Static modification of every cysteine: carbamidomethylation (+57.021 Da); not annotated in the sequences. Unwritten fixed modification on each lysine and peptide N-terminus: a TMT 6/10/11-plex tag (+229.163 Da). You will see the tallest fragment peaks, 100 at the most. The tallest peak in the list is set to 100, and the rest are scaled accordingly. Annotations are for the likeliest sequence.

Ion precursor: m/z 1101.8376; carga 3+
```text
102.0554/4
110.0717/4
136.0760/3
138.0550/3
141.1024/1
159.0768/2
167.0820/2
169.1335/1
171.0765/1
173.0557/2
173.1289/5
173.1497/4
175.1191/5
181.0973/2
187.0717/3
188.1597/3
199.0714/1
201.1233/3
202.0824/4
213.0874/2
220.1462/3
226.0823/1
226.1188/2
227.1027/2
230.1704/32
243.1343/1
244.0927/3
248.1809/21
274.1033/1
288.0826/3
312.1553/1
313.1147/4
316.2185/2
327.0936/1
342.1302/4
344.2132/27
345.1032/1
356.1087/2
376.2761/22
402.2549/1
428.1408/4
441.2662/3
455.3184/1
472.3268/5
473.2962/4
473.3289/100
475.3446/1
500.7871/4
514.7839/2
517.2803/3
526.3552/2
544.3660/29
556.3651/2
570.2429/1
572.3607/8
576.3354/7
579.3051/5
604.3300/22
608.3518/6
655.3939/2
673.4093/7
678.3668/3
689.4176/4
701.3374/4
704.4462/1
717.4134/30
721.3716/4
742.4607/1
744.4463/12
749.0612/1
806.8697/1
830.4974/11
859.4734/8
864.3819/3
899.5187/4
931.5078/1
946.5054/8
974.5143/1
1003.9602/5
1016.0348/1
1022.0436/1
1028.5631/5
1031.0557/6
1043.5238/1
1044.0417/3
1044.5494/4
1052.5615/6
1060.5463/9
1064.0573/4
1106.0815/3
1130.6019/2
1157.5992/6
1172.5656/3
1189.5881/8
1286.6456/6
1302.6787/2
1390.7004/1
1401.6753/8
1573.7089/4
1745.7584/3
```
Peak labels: y1 +K = 376.2761, y2 +P = 473.3289, y3 +A = 544.3660, y4 +E = 673.4093, y5 +A = 744.4463, y6 +D = 859.4734, y7 +S = 946.5054, y8 +N = 1060.5463, y9 +E = 1189.5881, y10 +I = 1302.6787, b1 +N = 344.2132, b2 +P = 441.2662, b3 +Y = 604.3300, b4 +L = 717.4134, b5 +L = 830.4974, y2-H2O = 455.3184, y3-H2O = 526.3552, y4-H2O = 655.3939, y8-NH3 = 1043.5238, y9-NH3 = 1172.5656, b6-H3PO4 = 899.5187, b7-H3PO4 = 1028.5631, b8-H3PO4 = 1157.5992, b9-H3PO4 = 1286.6456, b10-H3PO4 = 1401.6753, b14-H3PO4 = 1745.7584, a1 = 316.2185, a3 = 576.3354, a4 = 689.4176, int. AS = 159.0768, int. DG = 173.0557, int. SI-CO = 173.1289, int. DA = 187.0717, int. SI = 201.1233, int. NS = 202.0824, int. EN-H2O = 226.0823, int. IE = 243.1343, int. EN = 244.0927, int. DAS = 274.1033, int. DGD = 288.0826, int. DGDG = 345.1032, immonium E = 102.0554, immonium Y = 136.0760, intact tag = 230.1704
Sequence: NPYLLS[+79.9663]EEEDGDGDASIENSDAEAPK
Reliability: almost certain
Calculated monoisotopic mass: 3302.4757 Da | Explained intensity: 70% | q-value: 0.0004 | Protein's organism: Mus musculus | Precursor neutral mass: 3302.491 Da | Order not fixed by the main ion series: S6-S16

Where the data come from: Sample from Mus musculus. Sample details: method: TMT labelled, phosphopeptide enrichment, LC-MS/MS. Enzymatic digestion was performed using trypsin. Which fragmentation method? HCD.